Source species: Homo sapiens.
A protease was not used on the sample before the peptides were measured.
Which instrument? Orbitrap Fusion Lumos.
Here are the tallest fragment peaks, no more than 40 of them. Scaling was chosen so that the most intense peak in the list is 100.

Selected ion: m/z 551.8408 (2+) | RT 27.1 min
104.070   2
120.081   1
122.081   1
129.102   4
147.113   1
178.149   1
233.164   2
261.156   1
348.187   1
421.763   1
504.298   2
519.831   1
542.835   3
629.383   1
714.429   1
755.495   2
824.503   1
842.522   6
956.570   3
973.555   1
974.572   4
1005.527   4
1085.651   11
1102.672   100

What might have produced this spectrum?
#1 FLKRPISNK (confidence 0.99)

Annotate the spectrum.
120.081 imm(F)
129.102 y1-H2O
147.113 y1
233.164 a2
261.156 b2
348.187 y3
421.763 b7^2
542.835 p-H2O^2
714.429 y6
755.495 b6
824.503 b7-H2O
842.522 b7
956.570 b8
1102.672 p

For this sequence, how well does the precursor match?
+1.1 ppm, based on a calculated m/z of 551.8402.